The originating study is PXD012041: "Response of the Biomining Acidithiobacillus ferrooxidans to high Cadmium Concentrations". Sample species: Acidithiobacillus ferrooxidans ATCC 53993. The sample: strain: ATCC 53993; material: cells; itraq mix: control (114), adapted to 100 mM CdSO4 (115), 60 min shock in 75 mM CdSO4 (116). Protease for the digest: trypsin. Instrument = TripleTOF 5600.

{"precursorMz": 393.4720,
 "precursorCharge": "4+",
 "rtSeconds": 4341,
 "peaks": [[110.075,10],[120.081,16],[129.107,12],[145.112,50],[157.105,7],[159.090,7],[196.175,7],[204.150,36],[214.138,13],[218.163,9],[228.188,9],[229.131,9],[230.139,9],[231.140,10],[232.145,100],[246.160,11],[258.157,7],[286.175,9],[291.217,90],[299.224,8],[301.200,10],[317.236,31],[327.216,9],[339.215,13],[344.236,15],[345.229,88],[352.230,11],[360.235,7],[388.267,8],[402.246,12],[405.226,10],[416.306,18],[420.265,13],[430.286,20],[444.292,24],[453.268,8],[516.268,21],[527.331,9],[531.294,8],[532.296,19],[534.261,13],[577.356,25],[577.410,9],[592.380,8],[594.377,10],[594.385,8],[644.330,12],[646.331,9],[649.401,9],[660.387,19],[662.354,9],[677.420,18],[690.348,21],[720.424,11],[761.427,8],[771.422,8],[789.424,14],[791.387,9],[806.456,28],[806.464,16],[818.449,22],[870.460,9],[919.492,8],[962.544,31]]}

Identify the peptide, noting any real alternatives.
[+144.1021]-SIVTGVEM[+15.9949]FRK[+144.1021] - 0.98

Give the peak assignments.
- F immonium, 120.08
- a1, 204.15
- b1, 232.15
- y1, 291.22
- a2, 317.24
- b2-H2O, 327.22
- b2, 345.23
- a3, 416.31
- y2-NH3, 430.29
- b3, 444.29
- b4-H2O, 527.33
- y3-NH3, 577.36
- y3, 594.39
- y4-CH4SO, 677.42
- y5-CH4SO, 806.46
- y5, 870.46

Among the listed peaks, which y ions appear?
y1, y3 and y5.

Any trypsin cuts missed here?
1 (after R10).

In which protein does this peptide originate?
Elongation factor Tu (tuf, A0A179BLI9), residues 256 to 266.